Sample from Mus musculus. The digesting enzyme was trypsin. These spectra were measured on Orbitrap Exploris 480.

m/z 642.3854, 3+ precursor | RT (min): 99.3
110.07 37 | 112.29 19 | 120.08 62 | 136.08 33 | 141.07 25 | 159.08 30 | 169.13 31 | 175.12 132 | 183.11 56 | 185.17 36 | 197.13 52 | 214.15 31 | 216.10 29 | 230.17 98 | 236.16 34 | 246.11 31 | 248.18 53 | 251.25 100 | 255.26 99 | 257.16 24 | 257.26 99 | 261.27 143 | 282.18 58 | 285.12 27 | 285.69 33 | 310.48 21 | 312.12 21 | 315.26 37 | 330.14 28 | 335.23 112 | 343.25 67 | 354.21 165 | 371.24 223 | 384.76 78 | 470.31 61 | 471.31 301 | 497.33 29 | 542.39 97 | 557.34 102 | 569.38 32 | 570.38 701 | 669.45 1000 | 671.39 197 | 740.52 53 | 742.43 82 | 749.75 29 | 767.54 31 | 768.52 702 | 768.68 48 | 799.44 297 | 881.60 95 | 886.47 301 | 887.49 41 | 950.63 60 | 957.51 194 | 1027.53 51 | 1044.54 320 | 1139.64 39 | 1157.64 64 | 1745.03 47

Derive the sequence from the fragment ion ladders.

Taking the precursor at m/z 642.3854 with its charge of 3+, we get a neutral mass of 1924.134 Da.

From a start of water plus a proton (19.018), the y ions read from the C-terminal end:
y1 175.12: +156.10 = R
y3 371.24: +196.12 = tentatively P + V, order unknown
y4 470.31: +99.07 = V
y5 557.34: +87.03 = S
y6 671.39: +114.05 = N
y7 742.43: +71.04 = A
y8 799.44: +57.01 = G
y9 886.47: +87.03 = S
y10 957.51: +71.04 = A
y11 1044.54: +87.03 = S
y12 1157.64: +113.10 = L/I
End of the y ladder to MH+: 767.50 = an open gap

b ladder (N-terminus first), start = proton (1.007):
b1 343.25: +342.24 = L/I with the terminal +229.16
b2 471.31: +128.06 = Q
b3 570.38: +99.07 = V
b4 669.45: +99.07 = V
b5 768.52: +99.07 = V
b6 881.60: +113.08 = L/I

Partial sequence: (tmt)-LQVVVLSASGANSV(196.12 Da)R. Each L may be isoleucine.

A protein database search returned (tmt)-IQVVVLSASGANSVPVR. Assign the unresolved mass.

196.12 Da is PV, whose residues add up to 196.121.
Total: 1924.131 Da calculated, 1924.134 Da from the precursor.

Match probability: 99%
Identified fragments: y1 at 175.12, y3 at 371.24, y4 at 470.31, y5 at 557.34, y6 at 671.39, y7 at 742.43, y8 at 799.44, y9 at 886.47, y10 at 957.51, y11 at 1044.54, y12 at 1157.64, b1 at 343.25, b2 at 471.31, b3 at 570.38, b4 at 669.45, b5 at 768.52, b6 at 881.60, y2-NH3 at 257.16, y3-NH3 at 354.21, y11-NH3 at 1027.53, y12-H2O at 1139.64, b7-H2O at 950.63, a1 at 315.26, a3 at 542.39, a5 at 740.52, int(SA-H2O) at 141.07, int(SA) at 159.08, int(VP-CO) at 169.13, int(VP) at 197.13, int(ASG) at 216.10, int(SAS) at 246.11, int(SGAN) at 330.14, whole tag at 230.17